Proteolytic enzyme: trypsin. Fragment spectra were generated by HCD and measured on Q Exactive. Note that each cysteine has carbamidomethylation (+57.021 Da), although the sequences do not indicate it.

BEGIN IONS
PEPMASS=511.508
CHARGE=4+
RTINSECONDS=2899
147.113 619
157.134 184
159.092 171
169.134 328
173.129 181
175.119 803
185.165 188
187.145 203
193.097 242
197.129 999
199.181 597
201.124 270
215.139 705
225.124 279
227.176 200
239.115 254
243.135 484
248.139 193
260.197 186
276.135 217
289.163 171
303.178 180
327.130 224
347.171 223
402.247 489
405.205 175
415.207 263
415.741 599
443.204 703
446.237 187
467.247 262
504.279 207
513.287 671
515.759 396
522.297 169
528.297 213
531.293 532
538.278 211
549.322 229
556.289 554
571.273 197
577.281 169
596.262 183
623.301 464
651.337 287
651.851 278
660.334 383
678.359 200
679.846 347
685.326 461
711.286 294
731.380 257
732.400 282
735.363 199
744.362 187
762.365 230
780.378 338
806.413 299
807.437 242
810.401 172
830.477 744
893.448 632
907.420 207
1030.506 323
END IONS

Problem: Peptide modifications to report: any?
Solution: No, none to report.

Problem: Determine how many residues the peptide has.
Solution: 17 residues.

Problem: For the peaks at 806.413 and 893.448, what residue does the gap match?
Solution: The spacing of 87.035 matches serine (S), whose residue mass is 87.032.

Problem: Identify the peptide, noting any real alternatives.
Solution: HTGFLEISQHSQEFINR - confident

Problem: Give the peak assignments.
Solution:
mz,ion
175.119,y(1)
239.115,b(2)
289.163,y(2)
402.247,y(3)
415.207,a(4)
443.204,b(4)
515.759,y(8) 2+
528.297,a(5)
538.278,b(5)-H2O
549.322,y(4)
556.289,b(5)
571.273,y(9)-NH3 2+
623.301,y(10) 2+
678.359,y(5)
679.846,y(11) 2+
685.326,b(6)
735.363,y(12)-H2O 2+
744.362,y(12) 2+
806.413,y(6)
893.448,y(7)
1030.506,y(8)

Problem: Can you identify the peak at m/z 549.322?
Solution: m/z 549.322 is y(4): the last 4 residues (FINR), charge 1+.

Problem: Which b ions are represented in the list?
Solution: b2, b4, b5 and b6.

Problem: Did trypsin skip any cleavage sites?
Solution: Missed cleavages: none.

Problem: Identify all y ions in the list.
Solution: y1, y2, y3, y4, y5, y6, y7, y8, y10, y11 and y12.